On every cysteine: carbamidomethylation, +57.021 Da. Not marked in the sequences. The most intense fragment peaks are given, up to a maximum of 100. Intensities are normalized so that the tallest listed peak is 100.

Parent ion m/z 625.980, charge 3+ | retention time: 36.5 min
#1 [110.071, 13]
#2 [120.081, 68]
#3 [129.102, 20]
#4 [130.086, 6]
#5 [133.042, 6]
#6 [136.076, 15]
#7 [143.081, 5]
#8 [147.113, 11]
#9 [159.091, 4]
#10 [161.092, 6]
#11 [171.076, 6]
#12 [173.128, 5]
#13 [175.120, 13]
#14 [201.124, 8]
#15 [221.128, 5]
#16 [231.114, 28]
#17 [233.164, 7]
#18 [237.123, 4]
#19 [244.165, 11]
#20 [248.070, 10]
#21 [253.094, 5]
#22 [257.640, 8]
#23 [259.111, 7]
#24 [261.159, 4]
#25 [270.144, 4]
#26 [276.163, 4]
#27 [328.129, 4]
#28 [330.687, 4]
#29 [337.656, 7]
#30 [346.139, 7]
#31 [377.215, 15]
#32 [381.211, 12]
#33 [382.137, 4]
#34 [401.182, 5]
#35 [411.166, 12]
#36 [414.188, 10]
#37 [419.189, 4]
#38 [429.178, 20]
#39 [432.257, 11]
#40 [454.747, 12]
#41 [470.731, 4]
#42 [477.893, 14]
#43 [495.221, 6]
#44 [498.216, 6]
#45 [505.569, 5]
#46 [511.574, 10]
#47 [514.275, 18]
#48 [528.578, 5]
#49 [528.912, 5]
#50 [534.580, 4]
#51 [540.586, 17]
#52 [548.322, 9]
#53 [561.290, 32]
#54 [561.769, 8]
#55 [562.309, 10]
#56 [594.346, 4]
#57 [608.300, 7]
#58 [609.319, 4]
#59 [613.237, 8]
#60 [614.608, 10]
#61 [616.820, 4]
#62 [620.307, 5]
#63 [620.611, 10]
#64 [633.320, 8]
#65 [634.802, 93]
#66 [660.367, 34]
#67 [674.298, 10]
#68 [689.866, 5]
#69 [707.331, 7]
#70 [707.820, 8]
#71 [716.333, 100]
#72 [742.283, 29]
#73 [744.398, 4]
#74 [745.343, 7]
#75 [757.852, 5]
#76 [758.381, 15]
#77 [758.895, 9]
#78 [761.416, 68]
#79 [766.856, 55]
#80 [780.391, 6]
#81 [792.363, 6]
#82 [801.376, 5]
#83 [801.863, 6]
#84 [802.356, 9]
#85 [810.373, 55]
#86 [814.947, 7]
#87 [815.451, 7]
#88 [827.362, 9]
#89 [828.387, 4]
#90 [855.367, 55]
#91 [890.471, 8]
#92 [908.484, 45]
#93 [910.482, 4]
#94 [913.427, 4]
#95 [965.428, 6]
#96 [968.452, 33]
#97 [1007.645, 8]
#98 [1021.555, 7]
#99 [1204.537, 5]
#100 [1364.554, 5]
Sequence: SCLHDELLFTVEREK
Assignment confidence: 99%
Modified residues: only the fixed ones
Theoretical neutral mass: 1874.9196 Da
Matched intensity: 35%
Labelled peaks: 761.416 = y6, 120.081 = Imm-F, 855.367 = b7, 908.484 = y7, 660.367 = y5, 968.452 = b8, 742.283 = b6, 129.102 = y1-H2O, 110.071 = Imm-H, 454.747 = y7++, 381.211 = y6++, 147.113 = y1, 432.257 = y3, 248.070 = b2, 613.237 = b5, 890.471 = y7-H2O, 495.221 = int. LHDE, 498.216 = b4, 133.042 = Imm-C(cam), 130.086 = y1-NH3, 620.307 = prec-NH3+++, 689.866 = y11++, 382.137 = int. HDE, 330.687 = y5++

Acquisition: Recorded for this sample: run type: standard. The spectra were recorded with HCD fragmentation. Origin: chemical peptide synthesis.